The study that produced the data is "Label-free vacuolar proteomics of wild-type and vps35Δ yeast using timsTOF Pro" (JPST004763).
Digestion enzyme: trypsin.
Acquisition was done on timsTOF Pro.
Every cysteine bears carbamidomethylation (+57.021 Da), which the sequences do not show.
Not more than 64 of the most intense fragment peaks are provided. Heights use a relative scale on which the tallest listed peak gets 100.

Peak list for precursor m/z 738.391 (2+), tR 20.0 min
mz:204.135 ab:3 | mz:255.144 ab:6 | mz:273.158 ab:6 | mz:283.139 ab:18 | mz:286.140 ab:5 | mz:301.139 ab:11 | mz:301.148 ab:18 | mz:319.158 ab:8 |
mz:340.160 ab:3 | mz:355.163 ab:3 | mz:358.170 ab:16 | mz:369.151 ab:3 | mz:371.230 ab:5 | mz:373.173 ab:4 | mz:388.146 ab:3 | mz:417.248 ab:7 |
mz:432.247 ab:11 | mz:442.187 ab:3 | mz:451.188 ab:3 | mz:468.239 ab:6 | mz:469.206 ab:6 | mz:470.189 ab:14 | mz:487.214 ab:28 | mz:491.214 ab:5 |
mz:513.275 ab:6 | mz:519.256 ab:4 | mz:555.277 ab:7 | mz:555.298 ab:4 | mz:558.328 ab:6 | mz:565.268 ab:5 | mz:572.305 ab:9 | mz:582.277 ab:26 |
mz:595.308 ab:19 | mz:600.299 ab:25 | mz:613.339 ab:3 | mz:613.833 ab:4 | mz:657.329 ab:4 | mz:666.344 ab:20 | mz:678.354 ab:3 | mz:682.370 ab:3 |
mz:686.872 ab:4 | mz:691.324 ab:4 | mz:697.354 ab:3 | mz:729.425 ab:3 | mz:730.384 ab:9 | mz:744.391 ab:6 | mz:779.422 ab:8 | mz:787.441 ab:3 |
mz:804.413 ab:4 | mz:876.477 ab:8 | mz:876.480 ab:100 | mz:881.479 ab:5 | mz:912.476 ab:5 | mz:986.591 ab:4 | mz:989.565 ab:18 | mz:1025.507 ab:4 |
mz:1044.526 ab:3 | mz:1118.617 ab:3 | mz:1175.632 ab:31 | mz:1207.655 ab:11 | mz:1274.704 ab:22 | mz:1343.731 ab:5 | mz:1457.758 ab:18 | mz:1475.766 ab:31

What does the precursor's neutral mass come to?
1474.767 Da [(m/z − 1.00728) × 2].

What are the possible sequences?
NSVGELPIAYIDGK 0.99

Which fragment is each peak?
204.135 y2 | 273.158 a3 | 283.139 b3-H2O | 286.140 int. VGE | 301.148 b3 | 319.158 y3 | 340.160 b4-H2O | 358.170 b4 | 373.173 int. SVGE | 432.247 y4 | 469.206 b5-H2O | 470.189 b5-NH3 | 487.214 b5 | 558.328 int. PIAYI | 572.305 a6 | 582.277 b6-H2O | 595.308 y5 | 600.299 b6 | 666.344 y6 | 697.354 b7 | 779.422 y7 | 876.480 y8 | 881.479 b9 | 989.565 y9 | 1044.526 b10 | 1118.617 y10 | 1175.632 y11 | 1274.704 y12 | 1343.731 y13-H2O | 1475.766 p

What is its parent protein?
GPI ethanolamine phosphate transferase 1 (MCD4, P36051), residues 347 to 360.